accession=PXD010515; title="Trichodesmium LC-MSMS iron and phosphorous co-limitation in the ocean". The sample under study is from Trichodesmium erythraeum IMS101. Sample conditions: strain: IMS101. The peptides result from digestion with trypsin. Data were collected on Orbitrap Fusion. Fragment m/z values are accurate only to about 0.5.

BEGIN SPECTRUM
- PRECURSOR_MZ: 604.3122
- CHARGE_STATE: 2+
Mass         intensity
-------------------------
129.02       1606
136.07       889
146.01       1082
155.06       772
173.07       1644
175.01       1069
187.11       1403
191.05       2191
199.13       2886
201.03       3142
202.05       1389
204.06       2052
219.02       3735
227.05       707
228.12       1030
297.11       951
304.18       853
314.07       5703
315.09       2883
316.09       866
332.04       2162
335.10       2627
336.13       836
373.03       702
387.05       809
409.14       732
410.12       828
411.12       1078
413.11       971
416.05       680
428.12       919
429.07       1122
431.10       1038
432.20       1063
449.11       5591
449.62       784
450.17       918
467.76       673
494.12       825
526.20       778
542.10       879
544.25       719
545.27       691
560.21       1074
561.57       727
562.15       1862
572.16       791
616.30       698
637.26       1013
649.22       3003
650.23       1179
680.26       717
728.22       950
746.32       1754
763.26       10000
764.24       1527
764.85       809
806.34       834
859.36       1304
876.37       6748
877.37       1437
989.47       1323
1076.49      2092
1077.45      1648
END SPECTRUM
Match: MSIINSINMGK - secure
Mods: none
Mass error: -0.2 ppm
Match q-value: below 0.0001
Protein match: Alpha-1,4 glucan phosphorylase (Tery_0218, Q119W7)
Position in protein: 800-810
Species: Trichodesmium erythraeum
Measured neutral mass: 1206.610 Da
Matched peaks:
y(2)	204.06
y(3)	335.10
y(4)	449.11
y(5)	562.15
y(6)	649.22
y(7)	763.26
y(8)	876.37
y(9)	989.47
y(10)	1076.49
b(2)	219.02
b(3)	332.04
y(1)-H2O	129.02
y(4)-H2O	431.10
y(5)-H2O	544.25
y(7)-NH3	746.32
y(7)-H2O++	373.03
y(8)-NH3	859.36
b(2)-H2O	201.03
b(3)-H2O	314.07
b(5)-NH3	542.10
a(2)	191.05
a(3)	304.18
y(6) M+1	650.23
y(7) M+1	764.24
y(8) M+1	877.37
y(10) M+1	1077.45